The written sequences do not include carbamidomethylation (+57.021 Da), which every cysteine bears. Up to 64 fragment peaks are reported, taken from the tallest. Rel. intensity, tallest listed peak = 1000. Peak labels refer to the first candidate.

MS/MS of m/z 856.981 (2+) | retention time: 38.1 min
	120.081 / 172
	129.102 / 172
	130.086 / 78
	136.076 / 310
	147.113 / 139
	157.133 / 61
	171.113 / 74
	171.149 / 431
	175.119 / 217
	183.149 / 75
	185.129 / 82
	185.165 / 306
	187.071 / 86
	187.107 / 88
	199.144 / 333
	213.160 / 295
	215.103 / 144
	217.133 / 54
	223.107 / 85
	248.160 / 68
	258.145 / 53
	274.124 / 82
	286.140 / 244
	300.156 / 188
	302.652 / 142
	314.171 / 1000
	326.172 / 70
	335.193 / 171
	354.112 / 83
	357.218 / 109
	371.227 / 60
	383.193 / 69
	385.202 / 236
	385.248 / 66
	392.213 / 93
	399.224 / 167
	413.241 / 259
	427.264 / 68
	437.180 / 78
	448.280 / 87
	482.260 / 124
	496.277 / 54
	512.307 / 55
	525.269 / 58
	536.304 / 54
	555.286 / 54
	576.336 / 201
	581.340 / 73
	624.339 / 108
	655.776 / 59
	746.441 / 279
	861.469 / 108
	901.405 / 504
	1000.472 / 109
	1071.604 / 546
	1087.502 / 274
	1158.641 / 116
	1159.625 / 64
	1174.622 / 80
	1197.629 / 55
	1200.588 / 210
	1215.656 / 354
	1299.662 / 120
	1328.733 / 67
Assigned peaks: 147.113 is y1, 248.160 is y2, 335.193 is y3, 448.280 is y4, 576.336 is y6, 746.441 is y8, 861.469 is y9, 1071.604 is y11, 536.304 is y11++, 1158.641 is y12, 1215.656 is y13, 1328.733 is y14, 199.144 is b2, 314.171 is b3, 385.202 is b4, 129.102 is y1-H2O, 130.086 is y1-NH3, 624.339 is b7-H2O, 171.149 is a2, 157.133 is int(AL-CO), 171.113 is int(LG), 185.129 is int(AL), 187.071 is int(DA), 187.107 is int(VD-CO), 215.103 is int(VD), 258.145 is int(LGS), 286.140 is int(VDA), 300.156 is int(DAL), 326.172 is int(PID), 383.193 is int(PIDG), 399.224 is int(VDAL), 496.277 is int(PIDGL)
Sequence: VVDALGSPIDGLGAISTK [probable]
Elemental formula: C75H129N19O26; Calculated monoisotopic mass: 1711.9356 Da; Matched intensity: 57%; Cleavages seen: 13 of 17; Species: Echinococcus multilocularis; Observed mass: 1711.947 Da; Order taken from the database: P8-I9, G11-L12, G13-A14

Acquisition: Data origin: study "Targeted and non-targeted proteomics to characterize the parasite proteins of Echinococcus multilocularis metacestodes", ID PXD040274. The origin of the sample is Echinococcus multilocularis. Vesicle tissue lysed in 8 M urea, reduced, alkylated, short SDS-PAGE, lane cut into five slices, in-gel trypsin digestion; nanoLC C18 40-min gradient on Q Exactive, data-dependent top-10 label-free acquisition. The peptides result from digestion with trypsin. Fragmentation was done with HCD.